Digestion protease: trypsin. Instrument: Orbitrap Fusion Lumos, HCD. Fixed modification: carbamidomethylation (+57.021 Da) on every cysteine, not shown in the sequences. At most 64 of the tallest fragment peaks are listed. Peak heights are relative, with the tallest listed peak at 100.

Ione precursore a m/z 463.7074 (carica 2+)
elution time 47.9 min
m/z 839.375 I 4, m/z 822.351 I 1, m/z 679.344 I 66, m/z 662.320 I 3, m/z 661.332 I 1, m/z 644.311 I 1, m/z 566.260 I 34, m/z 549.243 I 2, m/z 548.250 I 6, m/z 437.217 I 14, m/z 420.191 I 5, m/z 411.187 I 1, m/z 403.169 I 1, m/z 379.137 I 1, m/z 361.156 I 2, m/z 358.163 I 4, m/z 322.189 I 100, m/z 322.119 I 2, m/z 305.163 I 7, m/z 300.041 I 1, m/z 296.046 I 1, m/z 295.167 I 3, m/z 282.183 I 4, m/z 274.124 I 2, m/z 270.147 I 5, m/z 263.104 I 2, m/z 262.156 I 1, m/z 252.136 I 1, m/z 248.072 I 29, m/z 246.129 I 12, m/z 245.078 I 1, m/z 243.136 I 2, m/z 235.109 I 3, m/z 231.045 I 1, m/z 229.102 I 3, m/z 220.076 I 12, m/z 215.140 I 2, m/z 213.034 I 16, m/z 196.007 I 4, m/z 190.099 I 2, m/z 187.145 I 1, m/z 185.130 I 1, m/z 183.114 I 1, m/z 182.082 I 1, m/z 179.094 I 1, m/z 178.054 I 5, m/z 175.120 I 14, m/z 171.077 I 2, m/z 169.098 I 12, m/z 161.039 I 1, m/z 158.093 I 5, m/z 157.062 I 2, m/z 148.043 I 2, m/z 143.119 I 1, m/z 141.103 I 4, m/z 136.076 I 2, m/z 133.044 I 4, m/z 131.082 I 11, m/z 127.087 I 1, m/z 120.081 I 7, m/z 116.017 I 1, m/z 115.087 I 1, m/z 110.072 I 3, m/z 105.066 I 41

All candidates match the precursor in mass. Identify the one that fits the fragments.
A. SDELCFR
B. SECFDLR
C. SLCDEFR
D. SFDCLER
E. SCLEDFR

Choice E (SCLEDFR).

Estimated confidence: almost certain, 99%
Fragment annotation: 322.189 = y2; 679.344 = y5; 566.260 = y4; 248.072 = b2; 437.217 = y3; 175.120 = y1; 220.076 = a2; 246.129 = internal CL-CO; 305.163 = y2-NH3; 120.081 = immonium F; 548.250 = y4-H2O; 420.191 = y6^2; 158.093 = y1-NH3; 358.163 = internal LED; 133.044 = immonium C(cam); 839.375 = y6; 235.109 = internal DF-CO; 662.320 = y5-NH3; 243.136 = internal LE; 274.124 = internal CL; 215.140 = internal LE-CO; 263.104 = internal DF; 361.156 = b3; 411.187 = y6-H2O^2; 245.078 = internal ED; 661.332 = y5-H2O; 403.169 = internal CLE; 822.351 = y6-NH3